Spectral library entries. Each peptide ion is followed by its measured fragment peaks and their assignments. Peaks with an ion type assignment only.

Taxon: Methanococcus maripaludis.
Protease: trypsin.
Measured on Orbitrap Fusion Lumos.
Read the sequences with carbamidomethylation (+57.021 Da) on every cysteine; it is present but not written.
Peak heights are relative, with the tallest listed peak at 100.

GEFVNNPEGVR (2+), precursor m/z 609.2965
120.08	49 Imm-F
158.09	1 y_1-NH3
159.08	12 a_2
175.12	13 y_1
187.07	20 b_2
214.12	3 int(VN)
219.15	21 int(FV-CO)
229.09	3 int(NN)
247.14	6 int(FV)
274.19	2 y_2
279.15	2 y_5(2+)
284.12	2 int(PEG)
306.14	2 a_3
314.18	2 y_3-NH3
316.13	2 b_3-H2O
331.21	16 y_3
334.14	33 b_3
361.19	3 int(FVN)
383.19	2 int(PEGV)
405.21	4 a_4
433.21	4 b_4
442.24	1 y_4-H2O
460.25	3 y_4
475.23	1 int(FVNN)
516.27	5 y_9(2+)
530.22	2 b_5-NH3
539.29	2 y_5-H2O
540.28	6 y_5-NH3
547.25	2 b_5
557.30	69 y_5
600.29	1 precursor-H2O(2+)
600.79	2 precursor-NH3(2+)
644.27	3 b_6-NH3
654.32	5 y_6-NH3
661.29	1 b_6
671.35	30 y_6
768.36	9 y_7-NH3
785.39	100 y_7
867.43	4 y_8-NH3
884.45	38 y_8
1014.49	2 y_9-NH3
1031.52	17 y_9
Chance of being right: 0.99

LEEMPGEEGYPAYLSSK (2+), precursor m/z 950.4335
129.10	3 y_1-H2O
130.09	3 y_1-NH3
136.07	5 Imm-Y
147.11	7 y_1
155.08	8 int(PG)
169.10	6 int(PA)
215.14	44 a_2
233.09	5 int(EM-CO)
234.14	9 y_2
241.08	4 int(EE-H2O)
243.13	97 b_2
259.09	14 int(EE)
261.09	4 int(EM)
284.12	23 int(PGE)
321.18	22 y_3
332.16	18 int(YPA)
344.18	4 a_3
354.16	4 b_3-H2O
372.12	6 int(EEM-H2O)
372.17	100 b_3
390.13	6 int(EEM)
413.17	18 int(PGEE)
415.16	3 int(EMPG)
434.26	16 y_4
445.24	6 int(PAYL)
470.19	8 int(PGEEG)
503.22	6 b_4
532.27	4 int(PAYLS)
597.32	14 y_5
633.25	14 int(PGEEGY)
668.36	5 y_6
699.33	37 y_13(2+)
699.83	40 y_13(2+)+i
747.40	5 y_7-H2O
764.85	8 y_14(2+)
765.41	83 y_7
928.48	7 y_8
985.49	25 y_9
1096.52	3 y_10-H2O
1114.53	18 y_10
1243.57	5 y_11
1300.59	17 y_12
1397.65	87 y_13
1528.69	4 y_14
Chance of being right: 0.99

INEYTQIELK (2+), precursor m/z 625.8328
129.10	12 y_1-H2O
130.09	9 y_1-NH3
136.07	16 Imm-Y
147.11	23 y_1
200.14	13 a_2
211.11	26 b_2-NH3
216.10	13 int(NE-CO)
226.08	11 int(NE-H2O)
228.13	69 b_2
230.11	19 int(TQ)
243.13	8 int(IE)
244.09	26 int(NE)
247.11	5 int(YT-H2O)
260.20	31 y_2
265.12	8 int(YT)
340.15	13 b_3-NH3
343.20	7 int(TQI)
357.18	30 b_3
371.23	21 y_3-H2O
375.16	7 int(YTQ-H2O)
389.24	29 y_3
393.18	11 int(YTQ)
407.16	8 int(NEY)
472.24	15 int(TQIE)
502.32	31 y_4
522.22	7 int(EYTQ)
612.37	5 y_5-H2O
613.36	10 y_5-NH3
630.38	22 y_5
731.43	100 y_6
749.35	6 b_6
876.48	5 y_7-H2O
894.49	90 y_7
1005.52	11 y_8-H2O
1023.53	90 y_8
1120.55	16 y_9-NH3
1137.57	65 y_9
Chance of being right: 0.99